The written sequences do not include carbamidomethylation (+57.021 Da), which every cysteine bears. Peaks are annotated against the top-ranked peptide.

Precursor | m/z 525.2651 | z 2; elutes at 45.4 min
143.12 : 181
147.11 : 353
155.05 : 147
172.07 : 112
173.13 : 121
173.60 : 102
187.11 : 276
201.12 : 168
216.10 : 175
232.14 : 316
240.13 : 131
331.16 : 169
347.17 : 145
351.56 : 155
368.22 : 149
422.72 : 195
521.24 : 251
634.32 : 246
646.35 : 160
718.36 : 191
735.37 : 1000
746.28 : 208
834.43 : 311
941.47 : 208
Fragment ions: 232.14 -> y2 +GR, 347.17 -> y3 +D, 521.24 -> y5 +SS, 634.32 -> y6 +I, 735.37 -> y7 +T, 834.43 -> y8 +V, 216.10 -> b2 +NT, 173.13 -> internal TV-CO, 201.12 -> internal TV
Best candidate: NTVTISSDGR
Conf.: very strong
Calculated mass: 1048.5149 Da
Precursor error: +0.7 ppm
Matched intensity: 50%
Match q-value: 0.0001
Organism: Bdellovibrio bacteriovorus
Order not fixed by the main ion series: N1-T2, G9-R10

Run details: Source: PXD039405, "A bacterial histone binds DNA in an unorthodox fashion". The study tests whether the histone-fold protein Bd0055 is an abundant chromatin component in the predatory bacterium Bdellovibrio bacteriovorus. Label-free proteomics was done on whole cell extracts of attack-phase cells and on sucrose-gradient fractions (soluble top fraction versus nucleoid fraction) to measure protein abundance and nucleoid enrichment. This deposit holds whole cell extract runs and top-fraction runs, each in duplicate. Conditions of this sample: organism: Bdellovibrio bacteriovorus; material: cells; extract: whole cell extract; method: Q Exactive, HCD, 120 min gradient. For digestion, trypsin was used. These are HCD spectra.